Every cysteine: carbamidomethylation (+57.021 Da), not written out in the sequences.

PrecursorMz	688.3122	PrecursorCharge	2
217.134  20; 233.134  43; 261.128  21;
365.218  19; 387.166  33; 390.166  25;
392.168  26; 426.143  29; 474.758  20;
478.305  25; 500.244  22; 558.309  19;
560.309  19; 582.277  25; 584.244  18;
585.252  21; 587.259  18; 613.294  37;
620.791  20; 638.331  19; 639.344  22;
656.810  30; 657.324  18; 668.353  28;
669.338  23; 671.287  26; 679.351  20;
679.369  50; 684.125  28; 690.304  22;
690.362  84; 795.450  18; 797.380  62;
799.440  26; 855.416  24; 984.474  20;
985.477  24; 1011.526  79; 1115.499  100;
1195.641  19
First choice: M[Oxidation]IMEELHDVDK
Estimated probability: 0.90
PTMs: oxidation on M1
Precursor mass error: -4.4 ppm
Share of listed intensity explained: 25%
Bonds covered: 4 of 10
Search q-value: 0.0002
Organism: Homo sapiens
Assignments: [(233.134, "a2"), (261.128, "b2"), (392.168, "b3"), (613.294, "y5"), (855.416, "y7"), (984.474, "y8"), (985.477, "y8 isotope"), (1115.499, "y9")]

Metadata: The sample was obtained from Homo sapiens. Tissue ground under liquid nitrogen, lysed, TCA precipitated, trypsin digested; phosphopeptides enriched by IMAC; nanoElute reversed-phase gradient, timsTOF Pro in PASEF mode. Sample details: material: esophagogastric junction tissue. Proteins were cut into peptides with trypsin.